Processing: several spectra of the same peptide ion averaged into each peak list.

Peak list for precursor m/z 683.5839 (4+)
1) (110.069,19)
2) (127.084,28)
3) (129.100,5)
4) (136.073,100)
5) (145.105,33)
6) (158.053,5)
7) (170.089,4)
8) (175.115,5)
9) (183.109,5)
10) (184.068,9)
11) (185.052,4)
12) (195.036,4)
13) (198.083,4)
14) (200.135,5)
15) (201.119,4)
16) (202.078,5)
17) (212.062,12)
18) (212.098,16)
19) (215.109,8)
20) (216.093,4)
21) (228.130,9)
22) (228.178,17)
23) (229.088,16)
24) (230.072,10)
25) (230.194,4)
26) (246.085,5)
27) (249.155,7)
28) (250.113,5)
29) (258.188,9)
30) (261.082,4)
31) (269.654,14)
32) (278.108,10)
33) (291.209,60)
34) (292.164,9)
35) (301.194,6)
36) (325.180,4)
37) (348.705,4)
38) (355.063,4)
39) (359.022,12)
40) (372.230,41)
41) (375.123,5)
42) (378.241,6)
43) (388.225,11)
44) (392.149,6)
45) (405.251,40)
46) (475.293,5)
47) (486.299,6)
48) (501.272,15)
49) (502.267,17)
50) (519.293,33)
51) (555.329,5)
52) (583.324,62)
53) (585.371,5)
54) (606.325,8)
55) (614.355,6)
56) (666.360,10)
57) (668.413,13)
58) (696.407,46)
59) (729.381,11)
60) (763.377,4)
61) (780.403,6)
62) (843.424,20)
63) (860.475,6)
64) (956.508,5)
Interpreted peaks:
- 291.209: y1 +K[+144.1021]
- 405.251: y2 +N
- 519.293: y3 +N
- 666.360: y4 +F
- 780.403: y5 +N
- 258.188: b1 +[+144.1021]-I
- 372.230: b2 +N
- 583.324: b4 +PN
- 696.407: b5 +I
- 388.225: y2-NH3
- 502.267: y3-NH3
- 763.377: y5-NH3
- 230.194: a1
- 555.329: a4
- 668.413: a5
- 200.135: int. NI-CO
- 202.078: int. ND-CO
- 212.098: int. NP
- 228.130: int. NI
- 229.088: int. NN
- 230.072: int. ND
- 246.085: int. NM
- 250.113: int. NY-CO
- 278.108: int. NY
- 325.180: int. PNI
- 392.149: int. NNY
- 136.073: imm Y
- 145.105: intact tag
Plausible peptides:
1. [+144.1021]-INPNIYINNYNMNNDNFNNK[+144.1021]	90%
Calculated mass: 2730.3064 Da | Share of listed intensity explained: 66% | Backbone bonds with an ion: 9 of 19

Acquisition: Organism of origin: Plasmodium falciparum. Frag. method: HCD.